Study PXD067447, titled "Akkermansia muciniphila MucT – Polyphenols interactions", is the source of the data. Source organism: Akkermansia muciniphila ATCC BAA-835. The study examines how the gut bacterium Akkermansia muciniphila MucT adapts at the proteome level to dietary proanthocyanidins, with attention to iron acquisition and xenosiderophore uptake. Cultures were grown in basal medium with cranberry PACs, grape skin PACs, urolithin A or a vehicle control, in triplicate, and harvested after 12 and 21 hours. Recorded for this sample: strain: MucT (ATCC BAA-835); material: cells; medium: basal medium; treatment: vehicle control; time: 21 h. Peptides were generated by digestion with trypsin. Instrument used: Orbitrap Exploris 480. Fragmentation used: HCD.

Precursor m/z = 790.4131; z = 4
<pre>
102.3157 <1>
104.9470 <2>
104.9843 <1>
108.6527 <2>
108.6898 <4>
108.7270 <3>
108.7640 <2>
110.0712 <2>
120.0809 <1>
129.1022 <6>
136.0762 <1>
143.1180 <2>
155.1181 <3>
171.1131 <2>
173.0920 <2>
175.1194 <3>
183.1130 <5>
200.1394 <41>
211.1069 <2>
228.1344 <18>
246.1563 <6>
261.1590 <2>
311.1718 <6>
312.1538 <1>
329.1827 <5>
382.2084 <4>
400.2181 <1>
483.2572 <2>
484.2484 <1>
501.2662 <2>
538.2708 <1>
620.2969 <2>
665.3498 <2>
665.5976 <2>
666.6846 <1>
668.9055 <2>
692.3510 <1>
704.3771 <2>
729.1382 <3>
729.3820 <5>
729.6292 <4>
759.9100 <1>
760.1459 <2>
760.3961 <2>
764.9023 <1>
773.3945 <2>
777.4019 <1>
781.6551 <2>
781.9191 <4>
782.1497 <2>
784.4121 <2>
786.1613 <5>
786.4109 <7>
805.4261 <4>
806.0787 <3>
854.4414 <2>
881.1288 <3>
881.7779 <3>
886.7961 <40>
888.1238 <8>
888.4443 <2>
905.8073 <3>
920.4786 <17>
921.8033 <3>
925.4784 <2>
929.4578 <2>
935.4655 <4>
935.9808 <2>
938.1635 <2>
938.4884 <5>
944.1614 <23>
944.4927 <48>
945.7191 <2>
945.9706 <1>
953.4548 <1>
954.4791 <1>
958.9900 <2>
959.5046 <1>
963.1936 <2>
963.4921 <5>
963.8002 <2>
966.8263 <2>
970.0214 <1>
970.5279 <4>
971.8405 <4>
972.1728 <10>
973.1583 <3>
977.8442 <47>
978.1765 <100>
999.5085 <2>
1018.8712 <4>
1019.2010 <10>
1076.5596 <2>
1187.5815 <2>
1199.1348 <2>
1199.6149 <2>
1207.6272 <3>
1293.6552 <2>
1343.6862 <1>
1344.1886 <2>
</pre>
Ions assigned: immonium F 120.08, int TA 173.09, y1 175.12, a2 200.14, b2-NH3 211.11, b2 228.13, y2 246.16, b3-H2O 311.17, b3-NH3 312.15, b3 329.18, b4-H2O 382.21, b4 400.22, b5-H2O 483.26, b5-NH3 484.25, b5 501.27, y6 620.30, parent-NH3(4+) 786.16, parent-NH3(4+)+i 786.41, y21(3+) 805.43, y22(3+) 854.44, y23(3+) 886.80, y24(3+) 920.48, y25(3+) 944.16, y25(3+)+i 944.49, b26(3+) 971.84, b26(3+)+i 972.17, y26(3+) 977.84, y26(3+)+i 978.18, y21-NH3(2+) 1199.13, y21(2+) 1207.63
Interpretation: NLTATPFPGWATRQQREETLKLTSGEAR
Assignment confidence: 0.90
Mods: none
Chemical formula: C137H220N42O44
Theoretical neutral mass: 3157.6269 Da
Intensity explained: 70%
Bond coverage: 9 of 27
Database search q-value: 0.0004
Taxon: Akkermansia muciniphila
Measured neutral mass: 3157.623 Da
Residues whose order the peaks leave open: N1-L2, P8-L22, T23-E26